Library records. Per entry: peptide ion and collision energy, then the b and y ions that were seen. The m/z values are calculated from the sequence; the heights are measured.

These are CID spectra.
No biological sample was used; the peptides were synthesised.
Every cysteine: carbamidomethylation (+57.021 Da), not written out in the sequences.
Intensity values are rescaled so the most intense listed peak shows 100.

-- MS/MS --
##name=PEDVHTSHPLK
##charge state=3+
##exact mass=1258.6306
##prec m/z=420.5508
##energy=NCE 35
(557.270,100%) [b10++]
(342.130,93%) [b3+]
(459.761,67%) [y8++]
(581.341,56%) [y5+]
(581.796,56%) [y10++]
(452.201,43%) [b8++]
(357.250,35%) [y3+]
(289.632,35%) [b5++]
(517.275,31%) [y9++]
(340.156,27%) [b6++]
(500.728,23%) [b9++]
(147.113,20%) [y1+]
(682.388,20%) [y6+]
(441.198,19%) [b4+]
(227.103,16%) [b2+]
(494.309,15%) [y4+]
(410.227,11%) [y7++]
(578.257,9%) [b5+]
(903.396,4%) [b8+]
(247.658,3%) [y4++]
(291.174,3%) [y5++]
(679.305,2%) [b6+]
(766.337,2%) [b7+]
(179.128,2%) [y3++]
(260.197,1%) [y2+]
(1000.448,1%) [b9+]
(819.447,1%) [y7+]

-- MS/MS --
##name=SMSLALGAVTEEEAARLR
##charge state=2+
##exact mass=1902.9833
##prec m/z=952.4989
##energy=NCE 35
(844.464,100%) [y7+]
(1301.681,78%) [y12+]
(1729.879,71%) [b17+]
(715.421,63%) [y6+]
(843.463,60%) [y16++]
(586.378,58%) [y5+]
(1074.554,53%) [y9+]
(707.886,42%) [y13++]
(1414.765,40%) [y13+]
(1173.622,37%) [y10+]
(1616.795,35%) [b16+]
(931.492,35%) [b10+]
(799.947,31%) [y15++]
(587.315,30%) [y10++]
(743.405,29%) [y14++]
(651.344,29%) [y12++]
(1244.659,24%) [y11+]
(830.444,23%) [b9+]
(288.203,18%) [y2+]
(731.376,17%) [b8+]
(622.833,16%) [y11++]
(973.506,14%) [y8+]
(490.233,14%) [b5+]
(444.304,13%) [y3+]
(1485.802,13%) [y14+]
(306.112,11%) [b3+]
(808.901,8%) [b16++]
(515.341,8%) [y4+]
(865.443,8%) [b17++]
(537.781,7%) [y9++]
(660.339,7%) [b7+]
(603.317,5%) [b6+]
(1318.620,5%) [b13+]
(1060.534,5%) [b11+]
(1189.577,4%) [b12+]
(419.196,4%) [b4+]
(1460.694,4%) [b15+]
(1389.657,3%) [b14+]
(1685.918,3%) [y16+]
(1598.886,2%) [y15+]

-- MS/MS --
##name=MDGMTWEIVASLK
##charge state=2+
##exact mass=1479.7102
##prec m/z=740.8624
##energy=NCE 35
(1046.588,100%) [y9+]
(945.540,76%) [y8+]
(759.461,42%) [y7+]
(517.334,25%) [y5+]
(1234.650,24%) [y11+]
(304.096,20%) [b3+]
(418.266,19%) [y4+]
(630.419,19%) [y6+]
(347.229,16%) [y3+]
(1063.459,11%) [b9+]
(1134.496,11%) [b10+]
(964.390,11%) [b8+]
(435.137,9%) [b4+]
(1349.677,8%) [y12+]
(536.184,8%) [b5+]
(851.306,8%) [b7+]
(247.075,6%) [b2+]
(1177.629,5%) [y10+]
(675.342,5%) [y12++]
(1221.528,4%) [b11+]
(260.197,3%) [y2+]
(1334.612,2%) [b12+]
(617.829,2%) [y11++]
(523.798,1%) [y9++]
(473.274,1%) [y8++]

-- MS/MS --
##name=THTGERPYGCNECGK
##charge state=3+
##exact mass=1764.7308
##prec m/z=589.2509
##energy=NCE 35
(764.319,100%) [y13++]
(580.251,53%) [b10++]
(713.796,25%) [y12++]
(239.114,17%) [b2+]
(810.320,11%) [b14++]
(364.165,9%) [y3+]
(526.226,5%) [b5+]
(781.809,5%) [b13++]
(701.794,3%) [b12++]
(340.162,3%) [b3+]
(620.763,3%) [y10++]
(607.250,2%) [y5+]
(637.273,2%) [b11++]
(824.303,2%) [y7+]
(767.281,2%) [y6+]
(685.285,2%) [y11++]
(682.327,2%) [b6+]
(832.849,2%) [y14++]
(500.236,2%) [b9++]
(397.183,1%) [b4+]
(494.187,1%) [y8++]
(493.208,1%) [y4+]
(204.134,1%) [y2+]
(304.129,1%) [y5++]
(390.193,1%) [b7++]
(199.095,1%) [b4++]
(1084.419,1%) [y9+]
(942.443,1%) [b8+]
(779.379,1%) [b7+]
(384.144,1%) [y6++]
(999.464,1%) [b9+]
(1426.584,1%) [y12+]
(987.366,1%) [y8+]
(1159.495,1%) [b10+]

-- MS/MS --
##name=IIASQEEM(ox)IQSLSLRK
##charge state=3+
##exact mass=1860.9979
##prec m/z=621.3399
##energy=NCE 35
(818.422,100%) [y14++]
(782.904,11%) [y13++]
(227.175,6%) [b2+]
(874.964,5%) [y15++]
(675.358,3%) [y11++]
(739.388,3%) [y12++]
(546.316,2%) [y9++]
(298.213,1%) [b3+]
(610.837,1%) [y10++]
(831.505,1%) [y7+]
(385.245,1%) [b4+]
(513.303,1%) [b5+]
(503.330,1%) [y4+]
(642.346,1%) [b6+]
(858.453,1%) [b15++]
(771.388,1%) [b7+]
(703.446,1%) [y6+]
(1031.508,1%) [b9+]
(416.256,1%) [y7++]
(416.298,1%) [y3+]
(918.424,1%) [b8+]
(252.169,1%) [y4++]
(616.414,1%) [y5+]
(944.589,1%) [y8+]
(303.214,1%) [y2+]
(1220.667,1%) [y10+]
(1159.566,1%) [b10+]
(1246.598,1%) [b11+]

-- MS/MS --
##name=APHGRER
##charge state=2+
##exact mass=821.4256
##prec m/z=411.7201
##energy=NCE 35
(327.675,100%) [y5++]
(376.202,19%) [y6++]
(175.119,17%) [y1+]
(648.321,16%) [b6+]
(517.284,11%) [y4+]
(654.343,5%) [y5+]
(306.156,5%) [b3+]
(304.162,3%) [y2+]
(519.279,3%) [b5+]
(169.097,2%) [b2+]
(363.178,1%) [b4+]
(259.146,1%) [y4++]
(260.143,1%) [b5++]
(324.664,1%) [b6++]
(460.263,1%) [y3+]
(182.092,1%) [b4++]
(751.396,1%) [y6+]

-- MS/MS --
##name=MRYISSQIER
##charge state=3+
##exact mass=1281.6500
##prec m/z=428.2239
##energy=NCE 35
(416.730,100%) [y7++]
(417.246,35%) [y3+]
(304.162,14%) [y2+]
(316.672,13%) [y5++]
(545.304,10%) [y4+]
(490.255,9%) [b8++]
(564.296,9%) [b4+]
(326.168,9%) [b5++]
(651.328,9%) [b5+]
(632.336,5%) [y5+]
(369.684,5%) [b6++]
(360.188,5%) [y6++]
(273.156,5%) [y4++]
(175.119,4%) [y1+]
(719.368,4%) [y6+]
(209.126,3%) [y3++]
(738.360,3%) [b6+]
(282.652,3%) [b4++]
(866.419,2%) [b7+]
(576.312,2%) [y9++]
(554.776,2%) [b9++]
(288.149,2%) [b2+]
(498.261,1%) [y8++]
(451.212,1%) [b3+]
(433.713,1%) [b7++]
(226.110,1%) [b3++]
(832.452,1%) [y7+]
(144.578,1%) [b2++]
(979.503,1%) [b8+]

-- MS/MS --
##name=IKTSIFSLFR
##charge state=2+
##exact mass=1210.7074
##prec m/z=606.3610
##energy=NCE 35
(970.536,100%) [y8+]
(669.372,34%) [y5+]
(869.488,29%) [y7+]
(549.819,27%) [y9++]
(242.186,19%) [b2+]
(543.350,12%) [b5+]
(522.303,10%) [y4+]
(782.456,9%) [y6+]
(343.234,5%) [b3+]
(690.419,4%) [b6+]
(322.187,3%) [y2+]
(435.248,3%) [y7++]
(435.271,3%) [y3+]
(430.266,3%) [b4+]
(890.535,3%) [b8+]
(1037.603,2%) [b9+]
(777.451,2%) [b7+]
(1098.631,1%) [y9+]
(519.305,1%) [b9++]
(175.119,1%) [y1+]
(445.771,1%) [b8++]
(272.179,1%) [b5++]
(389.229,1%) [b7++]
(485.771,1%) [y8++]
(335.190,1%) [y5++]
(391.732,1%) [y6++]

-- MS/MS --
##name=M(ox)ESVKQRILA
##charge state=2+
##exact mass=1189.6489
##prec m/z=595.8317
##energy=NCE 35
(551.308,100%) [b9++]
(728.478,74%) [y6+]
(457.793,65%) [y8++]
(494.766,54%) [b8++]
(438.224,47%) [b7++]
(472.324,42%) [y4+]
(914.578,40%) [y8+]
(600.383,34%) [y5+]
(277.085,33%) [b2+]
(463.186,32%) [b4+]
(827.546,27%) [y7+]
(364.117,17%) [b3+]
(364.742,9%) [y6++]
(522.314,9%) [y9++]
(719.339,8%) [b6+]
(875.440,5%) [b7+]
(414.277,4%) [y7++]
(988.524,3%) [b8+]
(203.139,3%) [y2+]
(316.223,3%) [y3+]
(1043.621,2%) [y9+]
(296.144,1%) [b5++]
(360.173,1%) [b6++]
(1101.609,1%) [b9+]

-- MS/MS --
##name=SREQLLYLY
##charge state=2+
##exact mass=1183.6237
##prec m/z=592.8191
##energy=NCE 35
(502.282,100%) [b8++]
(890.473,44%) [b7+]
(727.410,36%) [b6+]
(1003.557,26%) [b8+]
(295.165,20%) [y2+]
(458.229,20%) [y3+]
(445.740,17%) [b7++]
(614.326,8%) [b5+]
(182.081,6%) [y1+]
(501.242,5%) [b4+]
(571.313,5%) [y4+]
(684.397,1%) [y5+]
(373.183,1%) [b3+]
(244.140,1%) [b2+]
(941.498,1%) [y7+]
(364.208,1%) [b6++]
(812.455,1%) [y6+]
(251.124,1%) [b4++]

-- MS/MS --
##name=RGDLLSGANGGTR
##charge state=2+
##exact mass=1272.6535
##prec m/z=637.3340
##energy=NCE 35
(945.511,100%) [y10+]
(329.157,63%) [b3+]
(1117.560,27%) [y12+]
(832.427,19%) [y9+]
(884.458,17%) [b9+]
(1099.549,16%) [b12+]
(555.325,14%) [b5+]
(719.343,14%) [y8+]
(442.241,13%) [b4+]
(941.480,12%) [b10+]
(550.278,11%) [b12++]
(770.416,10%) [b8+]
(998.501,9%) [b11+]
(699.378,8%) [b7+]
(1060.538,7%) [y11+]
(632.311,6%) [y7+]
(575.290,5%) [y6+]
(390.210,5%) [y4+]
(559.283,4%) [y12++]
(642.357,4%) [b6+]
(504.252,3%) [y5+]
(471.244,3%) [b10++]
(214.130,3%) [b2+]
(416.717,3%) [y9++]
(333.188,2%) [y3+]
(499.754,2%) [b11++]
(473.259,2%) [y10++]
(276.167,1%) [y2+]
(288.148,1%) [y6++]
(350.193,1%) [b7++]